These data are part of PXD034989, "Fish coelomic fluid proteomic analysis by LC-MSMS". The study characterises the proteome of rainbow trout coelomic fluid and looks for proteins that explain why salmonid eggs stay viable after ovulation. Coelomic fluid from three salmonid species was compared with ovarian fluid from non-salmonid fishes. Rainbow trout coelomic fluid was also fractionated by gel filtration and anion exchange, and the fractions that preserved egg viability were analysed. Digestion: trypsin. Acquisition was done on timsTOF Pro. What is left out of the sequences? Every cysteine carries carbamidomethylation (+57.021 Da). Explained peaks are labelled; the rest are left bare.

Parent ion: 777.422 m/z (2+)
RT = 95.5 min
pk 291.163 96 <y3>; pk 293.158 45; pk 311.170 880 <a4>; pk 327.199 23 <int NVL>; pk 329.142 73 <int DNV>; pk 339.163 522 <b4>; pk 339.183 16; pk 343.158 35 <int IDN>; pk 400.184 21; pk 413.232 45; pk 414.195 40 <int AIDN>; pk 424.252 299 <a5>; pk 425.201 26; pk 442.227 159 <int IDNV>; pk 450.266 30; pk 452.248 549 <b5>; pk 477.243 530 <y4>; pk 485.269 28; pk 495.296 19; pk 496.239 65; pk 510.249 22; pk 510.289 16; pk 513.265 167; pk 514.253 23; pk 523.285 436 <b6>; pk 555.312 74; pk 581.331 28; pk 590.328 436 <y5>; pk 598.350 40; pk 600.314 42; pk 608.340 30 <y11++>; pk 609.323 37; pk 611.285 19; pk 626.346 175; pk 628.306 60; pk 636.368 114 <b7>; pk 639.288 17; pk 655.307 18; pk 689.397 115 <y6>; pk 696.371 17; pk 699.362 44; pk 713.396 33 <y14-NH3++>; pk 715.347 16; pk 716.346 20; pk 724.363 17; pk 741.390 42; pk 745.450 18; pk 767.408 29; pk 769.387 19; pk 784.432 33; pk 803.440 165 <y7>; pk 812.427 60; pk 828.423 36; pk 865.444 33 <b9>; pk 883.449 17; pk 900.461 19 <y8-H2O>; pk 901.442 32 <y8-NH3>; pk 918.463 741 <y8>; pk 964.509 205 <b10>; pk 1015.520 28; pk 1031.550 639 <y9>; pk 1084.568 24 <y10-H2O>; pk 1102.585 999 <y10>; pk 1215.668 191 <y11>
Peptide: (-17.03)-QGGIIAIDNVLWSGK
ID confidence: secure, 99%
Alternatives: none
Mods: cyclisation to pyroglutamate on the N-terminus
Calculated mass: 1552.8249 Da
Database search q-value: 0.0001